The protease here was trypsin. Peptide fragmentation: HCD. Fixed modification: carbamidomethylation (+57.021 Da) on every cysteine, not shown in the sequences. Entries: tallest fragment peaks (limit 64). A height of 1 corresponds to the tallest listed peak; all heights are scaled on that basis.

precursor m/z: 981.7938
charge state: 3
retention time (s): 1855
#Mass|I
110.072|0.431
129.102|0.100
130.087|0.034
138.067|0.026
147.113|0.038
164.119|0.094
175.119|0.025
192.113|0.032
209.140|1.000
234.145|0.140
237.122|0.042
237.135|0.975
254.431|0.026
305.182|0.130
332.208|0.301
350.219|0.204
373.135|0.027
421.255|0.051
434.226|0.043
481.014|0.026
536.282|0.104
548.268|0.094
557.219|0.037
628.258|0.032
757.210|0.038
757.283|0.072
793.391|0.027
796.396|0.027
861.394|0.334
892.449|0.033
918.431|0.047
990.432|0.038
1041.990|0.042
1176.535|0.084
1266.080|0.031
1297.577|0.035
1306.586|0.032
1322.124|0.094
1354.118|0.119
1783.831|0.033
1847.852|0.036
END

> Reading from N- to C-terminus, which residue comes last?
Lysine (K).

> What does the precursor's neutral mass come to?
From (m/z − 1.00728) × 3 we get 2942.360 Da.

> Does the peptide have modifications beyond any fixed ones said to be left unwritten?
Yes, this peptide carries oxidation on M9.

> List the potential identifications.
HVIADQEVM[Oxidation]ETNRVESVEPSENEASK (99%)

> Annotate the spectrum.
209.140: a2 | 237.135: b2 | 110.072: immonium H | 861.394: y8 | 332.208: b3-H2O | 350.219: b3 | 234.145: y2 | 305.182: y3 | 1354.118: y24 2+ | 536.282: b5 | 129.102: y1-H2O | 1322.124: y24-CH4SO 2+ | 548.268: y5 | 1176.535: y11 | 421.255: b4 | 434.226: y4 | 1041.990: b18 2+ | 147.113: y1 | 990.432: y9 | 557.219: int(PSENE) | 1297.577: y23 2+ | 130.087: y1-NH3 | 892.449: b8 | 628.258: int(PSENEA) | 793.391: b7 | 373.135: int(DQE)

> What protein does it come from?
Pinin (PNN, Q9H307, Homo sapiens), residues 398 to 423.

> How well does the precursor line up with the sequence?
The m/z calculates to 981.7927, so the error is +1.1 ppm.

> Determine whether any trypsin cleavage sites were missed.
Yes, 1; the enzyme did not cut after R13.

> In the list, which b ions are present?
b2, b3, b4, b5, b7, b8 and b18.